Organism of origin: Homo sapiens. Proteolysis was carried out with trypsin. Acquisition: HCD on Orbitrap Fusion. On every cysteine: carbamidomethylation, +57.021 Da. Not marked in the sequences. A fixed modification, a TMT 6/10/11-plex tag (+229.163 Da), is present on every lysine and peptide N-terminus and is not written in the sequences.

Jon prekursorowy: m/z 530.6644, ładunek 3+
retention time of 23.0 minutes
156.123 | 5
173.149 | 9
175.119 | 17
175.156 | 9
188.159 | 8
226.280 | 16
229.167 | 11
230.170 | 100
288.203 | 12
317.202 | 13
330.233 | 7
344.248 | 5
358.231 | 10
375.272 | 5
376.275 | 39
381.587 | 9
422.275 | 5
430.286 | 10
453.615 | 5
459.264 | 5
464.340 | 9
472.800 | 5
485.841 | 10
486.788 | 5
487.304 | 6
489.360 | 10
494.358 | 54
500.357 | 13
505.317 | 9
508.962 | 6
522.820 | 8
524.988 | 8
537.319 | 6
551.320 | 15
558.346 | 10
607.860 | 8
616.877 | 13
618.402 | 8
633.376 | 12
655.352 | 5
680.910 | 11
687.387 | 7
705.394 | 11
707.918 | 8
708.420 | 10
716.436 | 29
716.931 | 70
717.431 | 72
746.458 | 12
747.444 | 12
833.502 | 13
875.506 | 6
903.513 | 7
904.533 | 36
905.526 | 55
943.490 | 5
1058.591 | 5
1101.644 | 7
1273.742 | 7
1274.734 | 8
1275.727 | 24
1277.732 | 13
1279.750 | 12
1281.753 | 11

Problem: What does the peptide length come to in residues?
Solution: 7 residues.

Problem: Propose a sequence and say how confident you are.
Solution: QKQEEIK
Probability correct: 0.99

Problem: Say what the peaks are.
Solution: 230.170 (intact tag), 376.275 (y1), 551.320 (b5(2+)), 616.877 (y6(2+)), 747.444 (y4), 489.360 (y2), 358.231 (b1), 524.988 (parent-NH3(3+)), 607.860 (b6(2+)), 618.402 (y3), 330.233 (a1), 1101.644 (b5), 875.506 (y5), 422.275 (b3(2+)), 486.788 (b4(2+))

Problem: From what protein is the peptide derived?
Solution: Geminin (GMNN, O75496), residues 7 to 13.

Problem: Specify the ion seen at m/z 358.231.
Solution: What appears at m/z 358.231 is b1, namely the first residue (Q), charge 1+.

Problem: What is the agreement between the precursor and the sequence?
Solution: Calc. m/z 530.6658, error -2.7 ppm.